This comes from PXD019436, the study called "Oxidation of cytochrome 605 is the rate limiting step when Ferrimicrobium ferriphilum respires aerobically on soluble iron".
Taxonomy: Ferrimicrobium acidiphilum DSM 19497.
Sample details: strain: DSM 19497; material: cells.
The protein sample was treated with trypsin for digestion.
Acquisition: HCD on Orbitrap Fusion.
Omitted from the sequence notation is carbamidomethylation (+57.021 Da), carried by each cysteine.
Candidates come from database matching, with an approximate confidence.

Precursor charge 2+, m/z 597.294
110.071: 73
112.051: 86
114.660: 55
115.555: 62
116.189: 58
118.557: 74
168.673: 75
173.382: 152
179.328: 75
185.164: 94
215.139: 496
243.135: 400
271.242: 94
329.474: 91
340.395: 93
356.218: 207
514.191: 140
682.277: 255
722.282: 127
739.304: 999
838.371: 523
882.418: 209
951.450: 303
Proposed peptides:
- EILVGPAHEND - very high, 99%
Monoisotopic mass: 1192.5724 Da
Intensity explained: 74%
Protein: Putative oxidoreductase (FEAC_05060, A0A0D8FWX2)
Location: 325-335
Interpreted peaks: 110.07 [imm H], 215.14 [a2], 243.14 [b2], 356.22 [b3], 514.19 [y4], 682.28 [y6], 722.28 [y7-NH3], 739.30 [y7], 838.37 [y8], 951.45 [y9]